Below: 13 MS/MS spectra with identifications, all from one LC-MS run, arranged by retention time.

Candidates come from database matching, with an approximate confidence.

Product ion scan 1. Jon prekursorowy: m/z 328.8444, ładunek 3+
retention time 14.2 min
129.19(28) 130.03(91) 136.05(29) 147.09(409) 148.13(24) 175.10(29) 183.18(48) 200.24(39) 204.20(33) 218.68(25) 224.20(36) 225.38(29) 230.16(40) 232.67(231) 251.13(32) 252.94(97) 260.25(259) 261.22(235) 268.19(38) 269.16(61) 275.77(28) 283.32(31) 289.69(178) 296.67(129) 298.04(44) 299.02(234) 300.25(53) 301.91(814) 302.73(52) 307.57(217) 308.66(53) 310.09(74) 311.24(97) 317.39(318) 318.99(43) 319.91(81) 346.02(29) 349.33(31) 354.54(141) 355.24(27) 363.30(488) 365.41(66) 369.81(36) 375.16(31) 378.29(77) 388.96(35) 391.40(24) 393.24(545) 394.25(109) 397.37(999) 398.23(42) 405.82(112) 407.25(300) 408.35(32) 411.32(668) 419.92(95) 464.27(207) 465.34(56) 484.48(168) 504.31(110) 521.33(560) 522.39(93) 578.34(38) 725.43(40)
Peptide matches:
1. KTYANM(ox)IK, 99%
Fragment assignments: immonium Y at 136.05; y1+ at 147.09; b2+ at 230.16; b4++ at 232.67; y2+ at 260.25; b5++ at 289.69; y5++ at 296.67; b6++ at 363.30; y6++ at 378.29; b3+ at 393.24; b3+ iso1 at 394.25; y3+ at 407.25; y3+ iso1 at 408.35; b7++ or y7-H2O++ at 419.92; b4+ at 464.27; b4+ iso1 at 465.34; y4-NH3+ at 504.31; y4+ at 521.33; y4+ iso1 at 522.39; b5+ at 578.34; b6+ at 725.43

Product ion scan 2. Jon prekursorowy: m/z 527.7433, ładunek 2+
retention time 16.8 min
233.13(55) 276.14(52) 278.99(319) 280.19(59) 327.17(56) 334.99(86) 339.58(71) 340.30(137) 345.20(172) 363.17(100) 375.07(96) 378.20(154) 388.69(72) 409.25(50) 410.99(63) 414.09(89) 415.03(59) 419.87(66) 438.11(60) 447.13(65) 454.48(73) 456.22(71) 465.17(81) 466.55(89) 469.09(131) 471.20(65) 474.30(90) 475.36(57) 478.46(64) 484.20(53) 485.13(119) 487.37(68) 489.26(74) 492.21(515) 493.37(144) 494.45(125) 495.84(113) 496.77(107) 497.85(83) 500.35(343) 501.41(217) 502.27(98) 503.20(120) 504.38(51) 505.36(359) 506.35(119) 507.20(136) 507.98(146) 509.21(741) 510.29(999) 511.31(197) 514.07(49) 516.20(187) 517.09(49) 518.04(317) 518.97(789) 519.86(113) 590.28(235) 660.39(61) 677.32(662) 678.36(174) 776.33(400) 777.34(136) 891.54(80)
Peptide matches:
1. YDVSSQNNK, 99%
Fragment assignments: b2+ at 278.99; y3+ at 375.07; b3+ at 378.20; y7++ at 388.69; b4-H2O+ at 447.13; b4+ at 465.17; y4+ at 503.20; y4+ iso1 at 504.38; prec-H2O++ at 518.97; y5+ at 590.28; y6+ at 677.32; y6+ iso1 at 678.36; y7+ at 776.33; y7+ iso1 at 777.34

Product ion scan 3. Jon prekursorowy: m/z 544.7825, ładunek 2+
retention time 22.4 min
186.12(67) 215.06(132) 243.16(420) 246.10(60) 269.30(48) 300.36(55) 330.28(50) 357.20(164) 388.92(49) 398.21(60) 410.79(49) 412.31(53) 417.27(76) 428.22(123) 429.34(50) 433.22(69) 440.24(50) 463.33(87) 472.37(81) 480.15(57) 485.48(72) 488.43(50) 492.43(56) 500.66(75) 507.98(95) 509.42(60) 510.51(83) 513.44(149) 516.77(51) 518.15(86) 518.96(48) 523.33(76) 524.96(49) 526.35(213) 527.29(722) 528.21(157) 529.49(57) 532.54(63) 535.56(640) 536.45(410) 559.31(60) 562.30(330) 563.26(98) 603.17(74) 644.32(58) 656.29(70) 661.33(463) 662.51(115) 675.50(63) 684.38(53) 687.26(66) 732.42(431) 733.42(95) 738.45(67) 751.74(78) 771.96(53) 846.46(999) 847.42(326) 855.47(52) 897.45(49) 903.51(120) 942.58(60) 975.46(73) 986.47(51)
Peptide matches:
1. IENAVEQASK, 99%
Fragment assignments: a2+ at 215.06; b2+ at 243.16; b3+ at 357.20; b4+ at 428.22; y4+ at 433.22; b5+ at 527.29; b5+ iso1 at 528.21; prec-H2O++ at 535.56; y5+ at 562.30; y5+ iso1 at 563.26; y6-NH3+ at 644.32; b6+ at 656.29; y6+ at 661.33; y6+ iso1 at 662.51; y7+ at 732.42; y7+ iso1 at 733.42; y8+ at 846.46; y8+ iso1 at 847.42; b8+ at 855.47; b9+ at 942.58; y9+ at 975.46

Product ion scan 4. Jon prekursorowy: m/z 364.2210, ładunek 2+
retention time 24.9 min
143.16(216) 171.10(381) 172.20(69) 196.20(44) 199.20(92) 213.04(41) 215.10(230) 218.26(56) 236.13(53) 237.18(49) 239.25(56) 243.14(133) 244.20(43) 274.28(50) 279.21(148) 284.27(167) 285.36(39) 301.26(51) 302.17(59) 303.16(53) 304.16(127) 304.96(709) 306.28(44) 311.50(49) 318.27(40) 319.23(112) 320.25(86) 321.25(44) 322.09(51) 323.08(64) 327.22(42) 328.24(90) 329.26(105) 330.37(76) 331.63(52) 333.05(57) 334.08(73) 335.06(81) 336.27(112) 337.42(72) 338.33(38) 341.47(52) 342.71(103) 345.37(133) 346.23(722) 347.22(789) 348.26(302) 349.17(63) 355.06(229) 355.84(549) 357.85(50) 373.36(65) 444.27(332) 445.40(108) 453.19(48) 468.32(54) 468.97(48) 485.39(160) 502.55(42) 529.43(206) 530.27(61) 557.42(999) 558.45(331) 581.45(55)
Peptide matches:
1. AVLPEAK, 99%
Fragment assignments: a2+ at 143.16; b2+ at 171.10; y2+ at 218.26; y5++ at 279.21; b3+ at 284.27; y3+ at 347.22; y4+ at 444.27; y4+ iso1 at 445.40; y5+ at 557.42; y5+ iso1 at 558.45; b6+ at 581.45

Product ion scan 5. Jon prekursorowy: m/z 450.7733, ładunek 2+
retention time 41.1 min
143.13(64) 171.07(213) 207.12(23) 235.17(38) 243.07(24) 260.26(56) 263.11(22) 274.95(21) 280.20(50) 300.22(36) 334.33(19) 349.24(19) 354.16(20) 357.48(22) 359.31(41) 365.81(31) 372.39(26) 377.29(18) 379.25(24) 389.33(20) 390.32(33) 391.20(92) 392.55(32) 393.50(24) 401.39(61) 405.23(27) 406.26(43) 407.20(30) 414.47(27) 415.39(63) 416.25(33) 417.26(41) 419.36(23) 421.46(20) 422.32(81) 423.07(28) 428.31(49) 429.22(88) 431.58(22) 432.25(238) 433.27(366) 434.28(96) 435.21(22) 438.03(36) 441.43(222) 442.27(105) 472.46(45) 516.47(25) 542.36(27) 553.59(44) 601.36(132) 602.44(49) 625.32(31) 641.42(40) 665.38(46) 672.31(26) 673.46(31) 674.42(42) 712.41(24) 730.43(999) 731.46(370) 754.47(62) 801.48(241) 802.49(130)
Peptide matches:
1. VAEELVLK, 99%
Fragment assignments: a2+ at 143.13; b2+ at 171.07; y2+ at 260.26; b3+ at 300.22; y3+ at 359.31; b4+ at 429.22; b5+ at 542.36; y5+ at 601.36; y5+ iso1 at 602.44; b6+ at 641.42; y6-H2O+ at 712.41; y6+ at 730.43; y6+ iso1 at 731.46; b7+ at 754.47; y7+ at 801.48; y7+ iso1 at 802.49

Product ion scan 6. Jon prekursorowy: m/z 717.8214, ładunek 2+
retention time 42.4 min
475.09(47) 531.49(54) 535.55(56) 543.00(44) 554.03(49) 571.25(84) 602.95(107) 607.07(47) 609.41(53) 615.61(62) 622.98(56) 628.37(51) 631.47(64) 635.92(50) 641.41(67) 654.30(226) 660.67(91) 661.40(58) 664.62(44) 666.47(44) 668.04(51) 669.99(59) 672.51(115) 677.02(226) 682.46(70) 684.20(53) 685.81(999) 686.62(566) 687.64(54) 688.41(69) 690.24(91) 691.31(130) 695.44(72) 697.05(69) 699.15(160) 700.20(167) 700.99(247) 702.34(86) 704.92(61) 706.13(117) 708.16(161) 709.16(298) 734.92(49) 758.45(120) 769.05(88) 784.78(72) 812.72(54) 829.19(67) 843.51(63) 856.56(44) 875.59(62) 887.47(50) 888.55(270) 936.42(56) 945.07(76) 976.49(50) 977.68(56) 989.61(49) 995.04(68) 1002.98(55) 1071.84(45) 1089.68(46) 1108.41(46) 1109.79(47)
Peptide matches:
1. DM(ox)TALEAIDHM(ox)R, 90%
Fragment assignments: y11++ at 660.67; prec-H2O++ at 709.16; y6+ at 758.45; y7+ at 887.47; b9+ at 976.49

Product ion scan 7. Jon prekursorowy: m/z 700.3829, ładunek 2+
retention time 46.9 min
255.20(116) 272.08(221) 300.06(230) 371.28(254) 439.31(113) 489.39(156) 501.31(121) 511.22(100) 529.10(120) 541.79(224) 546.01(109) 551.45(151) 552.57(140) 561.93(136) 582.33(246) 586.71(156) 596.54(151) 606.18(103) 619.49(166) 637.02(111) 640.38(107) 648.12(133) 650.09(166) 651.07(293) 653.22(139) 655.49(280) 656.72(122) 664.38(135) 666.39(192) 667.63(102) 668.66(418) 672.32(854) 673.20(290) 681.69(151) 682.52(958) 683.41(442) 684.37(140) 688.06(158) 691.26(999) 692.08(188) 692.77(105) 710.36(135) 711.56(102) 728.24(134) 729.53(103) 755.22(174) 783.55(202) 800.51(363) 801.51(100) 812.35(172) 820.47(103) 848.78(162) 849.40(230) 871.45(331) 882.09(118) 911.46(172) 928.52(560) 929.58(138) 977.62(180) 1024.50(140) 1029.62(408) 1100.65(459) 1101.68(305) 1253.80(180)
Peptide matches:
1. WLATGAQPTEVVK, 99%
Fragment assignments: b3+ at 371.28; a5+ at 501.31; b5-H2O+ at 511.22; b6-H2O+ at 582.33; y6+ at 672.32; y6+ iso1 at 673.20; prec-H2O++ at 691.26; b7-H2O+ at 710.36; y7+ at 800.51; y7+ iso1 at 801.51; y8+ at 871.45; y9+ at 928.52; y9+ iso1 at 929.58; y10+ at 1029.62; y11+ at 1100.65; y11+ iso1 at 1101.68; b12+ at 1253.80

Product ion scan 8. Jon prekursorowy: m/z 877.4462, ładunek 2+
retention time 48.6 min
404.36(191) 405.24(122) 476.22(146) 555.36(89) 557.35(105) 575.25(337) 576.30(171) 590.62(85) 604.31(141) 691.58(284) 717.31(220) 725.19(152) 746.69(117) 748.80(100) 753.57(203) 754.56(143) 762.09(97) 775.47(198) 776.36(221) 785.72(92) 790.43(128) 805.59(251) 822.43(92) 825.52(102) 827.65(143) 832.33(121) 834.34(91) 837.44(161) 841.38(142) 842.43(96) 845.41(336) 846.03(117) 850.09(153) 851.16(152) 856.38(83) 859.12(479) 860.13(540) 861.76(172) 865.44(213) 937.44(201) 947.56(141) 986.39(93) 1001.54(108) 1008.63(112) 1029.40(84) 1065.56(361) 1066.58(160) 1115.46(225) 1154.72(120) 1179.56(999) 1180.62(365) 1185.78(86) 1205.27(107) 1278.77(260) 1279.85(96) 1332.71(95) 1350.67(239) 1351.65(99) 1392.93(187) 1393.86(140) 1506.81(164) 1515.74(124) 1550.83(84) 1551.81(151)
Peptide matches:
1. TM(ox)INVNGAM(ox)VSSITVGK, 99%
Fragment assignments: y4+ at 404.36; b4+ at 476.22; b5-H2O+ at 557.35; b5+ at 575.25; b5+ iso1 at 576.30; y12++ at 590.62; y6+ at 604.31; y7+ at 691.58; y15++ at 753.57; y8+ at 790.43; y9+ at 937.44; y10+ at 1008.63; y11+ at 1065.56; y11+ iso1 at 1066.58; y12+ at 1179.56; y12+ iso1 at 1180.62; y13+ at 1278.77; y13+ iso1 at 1279.85; b13-H2O+ at 1332.71; b13+ at 1350.67; b13+ iso1 at 1351.65; y14+ at 1392.93; y14+ iso1 at 1393.86; b15+ at 1550.83

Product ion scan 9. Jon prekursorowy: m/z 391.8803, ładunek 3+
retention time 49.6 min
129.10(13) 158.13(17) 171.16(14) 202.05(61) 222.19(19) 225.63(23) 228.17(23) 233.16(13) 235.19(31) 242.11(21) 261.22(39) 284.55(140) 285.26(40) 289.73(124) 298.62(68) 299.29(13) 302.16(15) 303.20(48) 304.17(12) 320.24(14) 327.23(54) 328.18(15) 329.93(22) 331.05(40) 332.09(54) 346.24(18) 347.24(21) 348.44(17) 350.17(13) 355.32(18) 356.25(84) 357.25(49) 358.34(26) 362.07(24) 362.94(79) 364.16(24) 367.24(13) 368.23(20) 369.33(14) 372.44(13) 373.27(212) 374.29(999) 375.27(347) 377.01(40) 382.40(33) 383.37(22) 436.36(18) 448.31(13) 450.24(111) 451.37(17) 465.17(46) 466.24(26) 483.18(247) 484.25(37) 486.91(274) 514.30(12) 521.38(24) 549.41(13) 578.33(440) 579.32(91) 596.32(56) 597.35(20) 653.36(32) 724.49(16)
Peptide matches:
1. SNPSPIGAFGVK, 99%
Fragment assignments: b2+ at 202.05; y4++ at 225.63; y2-H2O+ at 228.17; y6++ or b6-H2O++ at 289.73; b6++ at 298.62; y3+ at 303.20; b7++ at 327.23; b4-H2O+ at 368.23; y4+ at 450.24; y4+ iso1 at 451.37; b5+ at 483.18; b5+ iso1 at 484.25; y10++ at 486.91; y5+ at 521.38; y6+ at 578.33; y6+ iso1 at 579.32; b6+ at 596.32; b6+ iso1 at 597.35; b7+ at 653.36

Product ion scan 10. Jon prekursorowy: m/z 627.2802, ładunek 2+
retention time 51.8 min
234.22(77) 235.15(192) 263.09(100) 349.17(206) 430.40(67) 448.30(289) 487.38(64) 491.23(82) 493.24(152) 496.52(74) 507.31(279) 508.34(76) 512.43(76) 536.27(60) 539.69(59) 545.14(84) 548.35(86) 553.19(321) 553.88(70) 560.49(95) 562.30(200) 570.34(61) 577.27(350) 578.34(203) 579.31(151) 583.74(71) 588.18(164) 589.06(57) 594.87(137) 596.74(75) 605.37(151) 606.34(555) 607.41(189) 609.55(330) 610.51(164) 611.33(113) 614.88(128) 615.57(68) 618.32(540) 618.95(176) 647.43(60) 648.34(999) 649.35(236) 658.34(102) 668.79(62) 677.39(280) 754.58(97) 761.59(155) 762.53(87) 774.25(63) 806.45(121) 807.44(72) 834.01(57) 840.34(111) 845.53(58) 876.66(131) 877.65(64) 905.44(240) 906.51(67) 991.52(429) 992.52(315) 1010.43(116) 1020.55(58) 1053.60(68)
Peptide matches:
1. DFDDIAEVDSK, 99%
Fragment assignments: y2+ at 234.22; a2+ at 235.15; b2+ at 263.09; y3+ at 349.17; y4+ at 448.30; b4+ at 493.24; y9++ at 496.52; y5+ at 577.27; b5+ at 606.34; b5+ iso1 at 607.41; prec-H2O++ at 618.32; y6+ at 648.34; y6+ iso1 at 649.35; b6+ at 677.39; y7+ at 761.59; y7+ iso1 at 762.53; b7+ at 806.45; b7+ iso1 at 807.44; b8+ at 905.44; b8+ iso1 at 906.51; y9+ at 991.52; y9+ iso1 at 992.52; b9+ at 1020.55

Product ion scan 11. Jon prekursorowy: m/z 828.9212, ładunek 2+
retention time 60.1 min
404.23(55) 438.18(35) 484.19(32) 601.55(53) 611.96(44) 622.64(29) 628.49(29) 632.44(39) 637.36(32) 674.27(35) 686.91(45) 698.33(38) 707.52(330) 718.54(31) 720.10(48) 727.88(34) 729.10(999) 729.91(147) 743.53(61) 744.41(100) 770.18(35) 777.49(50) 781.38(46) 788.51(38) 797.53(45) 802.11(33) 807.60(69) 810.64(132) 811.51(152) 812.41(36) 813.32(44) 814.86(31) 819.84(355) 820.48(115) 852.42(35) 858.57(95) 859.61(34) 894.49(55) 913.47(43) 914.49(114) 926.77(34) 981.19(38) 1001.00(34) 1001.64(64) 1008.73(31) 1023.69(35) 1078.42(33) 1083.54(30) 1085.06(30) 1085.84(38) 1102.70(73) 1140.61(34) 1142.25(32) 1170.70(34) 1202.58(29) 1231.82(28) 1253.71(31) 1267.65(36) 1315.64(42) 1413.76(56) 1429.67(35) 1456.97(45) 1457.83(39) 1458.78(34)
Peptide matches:
1. ENPDVEDILLDKEK, 90%
Fragment assignments: y3+ at 404.23; b4-H2O+ at 438.18; y5+ at 632.44; y12++ at 707.52; b7-H2O+ at 781.38; prec-H2O++ at 819.84; y7+ at 858.57; y7+ iso1 at 859.61; b8-H2O+ at 894.49; y9+ at 1102.70; b11+ at 1253.71; y12+ at 1413.76

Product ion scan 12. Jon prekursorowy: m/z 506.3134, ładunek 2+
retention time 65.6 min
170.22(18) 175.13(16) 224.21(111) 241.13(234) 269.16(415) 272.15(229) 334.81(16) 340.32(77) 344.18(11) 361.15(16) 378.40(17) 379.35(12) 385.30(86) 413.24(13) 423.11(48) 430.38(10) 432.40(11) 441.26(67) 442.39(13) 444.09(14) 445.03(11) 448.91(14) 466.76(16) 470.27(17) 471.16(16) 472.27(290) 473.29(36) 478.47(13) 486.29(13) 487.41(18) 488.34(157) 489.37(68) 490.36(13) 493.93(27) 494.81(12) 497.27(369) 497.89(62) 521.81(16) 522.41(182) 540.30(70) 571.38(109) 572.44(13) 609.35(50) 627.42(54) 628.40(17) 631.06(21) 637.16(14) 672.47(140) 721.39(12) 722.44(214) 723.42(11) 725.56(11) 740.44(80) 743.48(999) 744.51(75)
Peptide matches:
1. IASILEPLR, 95%
Fragment assignments: b3+ at 272.15; y3+ or b4+ at 385.30; prec-H2O++ at 497.27; y6-H2O+ at 722.44; y6-H2O+ iso1 at 723.42; y6+ at 740.44

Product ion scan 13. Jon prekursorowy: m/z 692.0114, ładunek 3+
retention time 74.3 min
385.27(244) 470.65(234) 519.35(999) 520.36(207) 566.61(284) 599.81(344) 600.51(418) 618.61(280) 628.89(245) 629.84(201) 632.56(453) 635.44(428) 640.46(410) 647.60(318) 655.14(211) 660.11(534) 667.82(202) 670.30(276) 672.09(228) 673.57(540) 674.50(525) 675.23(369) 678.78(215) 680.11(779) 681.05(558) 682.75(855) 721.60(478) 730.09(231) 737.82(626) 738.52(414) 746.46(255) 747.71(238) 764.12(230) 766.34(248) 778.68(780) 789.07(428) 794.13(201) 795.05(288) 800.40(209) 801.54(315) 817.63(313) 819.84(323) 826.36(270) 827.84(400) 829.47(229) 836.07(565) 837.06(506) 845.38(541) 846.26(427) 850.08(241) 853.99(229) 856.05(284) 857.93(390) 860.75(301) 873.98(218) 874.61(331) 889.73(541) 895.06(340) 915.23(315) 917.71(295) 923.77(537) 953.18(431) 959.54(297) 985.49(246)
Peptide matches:
1. DLGVTNPFNIEQNIDAGTR, 99%
Fragment assignments: b4+ at 385.27; y5+ at 519.35; y5+ iso1 at 520.36; b6+ at 600.51; y6+ at 632.56; y7+ at 746.46; b14++ at 778.68; y14++ at 795.05; b15++ at 836.07; y8+ at 874.61; y16++ at 895.06; y17++ at 923.77

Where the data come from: This sample is of Clostridioides difficile 050-P50-2011 origin. The study examines how Clostridioides difficile adapts to iron limitation and what role the ferric uptake regulator Fur plays, using transcriptomics, proteomics and metabolomics. Wild type and a fur mutant were grown in minimal medium with low (0.2 µM) or high (15 µM) iron and harvested in exponential phase. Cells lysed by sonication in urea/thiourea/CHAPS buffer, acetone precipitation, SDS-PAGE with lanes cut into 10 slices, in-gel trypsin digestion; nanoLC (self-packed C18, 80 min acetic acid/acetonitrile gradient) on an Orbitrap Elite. Recorded for this sample: material: cells (cytoplasmic proteome); genotype: wild type; treatment: high iron; dose: 15 µM iron; time: exponential growth phase; medium: Clostridium difficile minimal medium (CDMM). The digesting enzyme was trypsin. Measured on LTQ Orbitrap Elite (CID). Fragments were measured at unit resolution, so match them within 0.5 m/z.